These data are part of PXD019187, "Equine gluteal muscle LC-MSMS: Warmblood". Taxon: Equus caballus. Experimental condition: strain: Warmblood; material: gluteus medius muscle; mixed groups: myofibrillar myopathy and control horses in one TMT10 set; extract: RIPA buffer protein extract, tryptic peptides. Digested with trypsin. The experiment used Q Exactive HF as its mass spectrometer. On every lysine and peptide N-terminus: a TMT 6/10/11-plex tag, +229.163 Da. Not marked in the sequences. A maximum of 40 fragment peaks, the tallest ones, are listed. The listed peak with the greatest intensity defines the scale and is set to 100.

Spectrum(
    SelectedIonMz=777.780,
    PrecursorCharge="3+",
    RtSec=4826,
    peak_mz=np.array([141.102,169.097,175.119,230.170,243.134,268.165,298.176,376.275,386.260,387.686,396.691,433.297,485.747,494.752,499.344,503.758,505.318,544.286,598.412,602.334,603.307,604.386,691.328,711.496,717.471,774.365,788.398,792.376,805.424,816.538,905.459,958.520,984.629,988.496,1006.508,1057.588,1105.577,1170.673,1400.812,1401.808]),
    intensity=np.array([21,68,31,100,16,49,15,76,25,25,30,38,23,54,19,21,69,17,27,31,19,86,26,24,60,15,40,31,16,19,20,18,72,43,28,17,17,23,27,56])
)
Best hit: ENM(ox)ATLTVLEPAVIVEK (prob. 99%)
Modified residues: oxidation on M3 | Formula: C98[13C]8H181N21[15N]2O32S | Calculated mass: 2330.3173 Da | Share of listed intensity explained: 50% | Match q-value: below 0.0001 | Protein match: Titin (TTN, A0A5F5PKC5) | Protein positions: 5552-5568 | Organism: Equus caballus
What each peak is:
* 230.170 = intact tag
* 268.165 = int PAV
* 376.275 = y1
* 505.318 = y2
* 604.386 = y3
* 691.328 = b4
* 717.471 = y4
* 774.365 = b5-H2O
* 792.376 = b5
* 816.538 = y5
* 905.459 = b6
* 984.629 = y7
* 988.496 = b7-H2O
* 1006.508 = b7
* 1105.577 = b8